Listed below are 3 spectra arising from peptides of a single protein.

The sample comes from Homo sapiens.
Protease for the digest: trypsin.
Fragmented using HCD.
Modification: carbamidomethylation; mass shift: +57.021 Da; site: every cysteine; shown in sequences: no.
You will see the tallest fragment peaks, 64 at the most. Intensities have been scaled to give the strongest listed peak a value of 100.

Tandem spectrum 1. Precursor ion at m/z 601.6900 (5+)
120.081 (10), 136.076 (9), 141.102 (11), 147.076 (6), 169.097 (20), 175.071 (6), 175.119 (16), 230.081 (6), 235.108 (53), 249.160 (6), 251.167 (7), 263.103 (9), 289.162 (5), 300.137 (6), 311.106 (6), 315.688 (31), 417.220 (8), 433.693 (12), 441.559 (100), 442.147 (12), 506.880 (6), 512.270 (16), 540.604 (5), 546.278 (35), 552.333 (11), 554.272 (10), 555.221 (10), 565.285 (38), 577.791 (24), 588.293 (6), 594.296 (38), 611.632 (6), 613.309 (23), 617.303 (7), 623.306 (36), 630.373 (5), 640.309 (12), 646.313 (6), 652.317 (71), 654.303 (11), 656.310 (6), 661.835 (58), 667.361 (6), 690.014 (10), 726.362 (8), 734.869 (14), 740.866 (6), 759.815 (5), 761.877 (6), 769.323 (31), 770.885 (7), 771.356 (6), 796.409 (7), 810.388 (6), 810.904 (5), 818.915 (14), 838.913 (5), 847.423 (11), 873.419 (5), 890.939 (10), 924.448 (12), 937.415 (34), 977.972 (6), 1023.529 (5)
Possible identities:
1. YM(+15.99)MIVDPAISSSGPAGSYRPYDEGLRR - very likely, 90%
2. YMM(+15.99)IVDPAISSSGPAGSYRPYDEGLRR - long shot, 5%
Annotation under the best match:
136.076 imm(Y)
141.102 internal PA-CO
147.076 internal SS-CO
169.097 internal PA
175.071 internal SS
175.119 y1
251.167 y4++
311.106 b2
315.688 y5++
442.147 b3
546.278 y14+++
565.285 y15+++
594.296 y16+++
623.306 y17+++
630.373 y5
652.317 y18+++
654.303 b5
690.014 y19+++
726.362 y12-NH3++
734.869 y12++
761.877 y13-NH3++
769.323 b6
818.915 y14++
838.913 y15-NH3++
847.423 y15++
873.419 b8-CH4SO
890.939 y16++
937.415 b8
977.972 y18++

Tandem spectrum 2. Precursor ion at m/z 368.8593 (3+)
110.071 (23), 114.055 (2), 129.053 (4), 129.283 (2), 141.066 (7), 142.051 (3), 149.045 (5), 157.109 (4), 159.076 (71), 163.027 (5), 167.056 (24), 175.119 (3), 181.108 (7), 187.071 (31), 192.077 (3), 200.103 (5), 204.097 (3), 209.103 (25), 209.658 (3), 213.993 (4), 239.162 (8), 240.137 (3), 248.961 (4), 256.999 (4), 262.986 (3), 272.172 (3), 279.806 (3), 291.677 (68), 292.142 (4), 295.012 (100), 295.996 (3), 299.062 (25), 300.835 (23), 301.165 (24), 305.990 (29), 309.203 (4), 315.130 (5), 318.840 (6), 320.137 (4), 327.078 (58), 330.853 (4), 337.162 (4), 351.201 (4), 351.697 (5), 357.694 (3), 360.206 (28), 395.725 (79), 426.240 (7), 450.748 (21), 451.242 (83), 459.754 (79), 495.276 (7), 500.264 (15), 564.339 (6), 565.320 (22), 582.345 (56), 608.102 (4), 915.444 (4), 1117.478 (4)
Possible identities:
1. DAQAHPGRPR - near certain, 99%
Annotation:
110.071 imm(H)
157.109 y1-H2O
159.076 a2
175.119 y1
181.108 internal AH-CO
187.071 b2
200.103 internal AQ
209.103 internal AH
272.172 y2
291.677 y5++
292.142 internal HPG
315.130 b3
337.162 internal QAH
351.697 y6-NH3++
360.206 y6++
395.725 y7++
451.242 y8-NH3++
459.754 y8++
495.276 y9++
565.320 y5-NH3
582.345 y5

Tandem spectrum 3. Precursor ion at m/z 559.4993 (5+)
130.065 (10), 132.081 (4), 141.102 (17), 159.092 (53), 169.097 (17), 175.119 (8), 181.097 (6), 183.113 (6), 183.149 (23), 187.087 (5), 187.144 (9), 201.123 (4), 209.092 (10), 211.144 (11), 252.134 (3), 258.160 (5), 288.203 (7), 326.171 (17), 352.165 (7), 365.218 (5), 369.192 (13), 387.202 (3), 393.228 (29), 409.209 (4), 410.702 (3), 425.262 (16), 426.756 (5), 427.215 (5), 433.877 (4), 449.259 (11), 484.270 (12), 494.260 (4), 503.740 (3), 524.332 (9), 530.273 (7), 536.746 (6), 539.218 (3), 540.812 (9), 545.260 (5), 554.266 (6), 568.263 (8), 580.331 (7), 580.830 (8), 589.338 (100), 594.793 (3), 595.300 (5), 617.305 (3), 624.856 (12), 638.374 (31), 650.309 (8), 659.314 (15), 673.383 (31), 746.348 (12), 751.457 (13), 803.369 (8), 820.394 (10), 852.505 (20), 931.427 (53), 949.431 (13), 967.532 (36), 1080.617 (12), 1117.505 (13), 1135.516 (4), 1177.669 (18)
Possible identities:
1. EPAIHSEGQWVTLPAPLDTINVHLR - near certain, 99%
Annotation:
141.102 internal PA-CO
159.092 imm(W)
169.097 internal PA
175.119 y1
183.113 internal VT-H2O
183.149 internal LP-CO
201.123 internal VT
209.092 b2-H2O
211.144 internal LP
288.203 y2
326.171 internal PLD
369.192 internal WVT-H2O
387.202 internal WVT
393.228 y10+++
425.262 y3
426.756 y7++
449.259 y12+++
484.270 y8++
494.260 internal PAPLD
524.332 y4
530.273 b5-H2O
540.812 y9++
568.263 b10++
580.331 y10-H2O++
580.830 y10-NH3++
589.338 y10++
617.305 b6-H2O
624.856 y11++
638.374 y5
659.314 b12-H2O++
673.383 y12++
746.348 b7-H2O
751.457 y6
803.369 b8-H2O
852.505 y7
931.427 b9-H2O
949.431 b9
967.532 y8
1080.617 y9
1117.505 b10-H2O
1135.516 b10
1177.669 y10

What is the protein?
Lysosomal alpha-glucosidase (GAA, P10253).

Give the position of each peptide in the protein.
DAQAHPGRPR (67-76), YMMIVDPAISSSGPAGSYRPYDEGLRR (438-464), EPAIHSEGQWVTLPAPLDTINVHLR (795-819).

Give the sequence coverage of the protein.
Out of 952 residues, 62; that is 7%.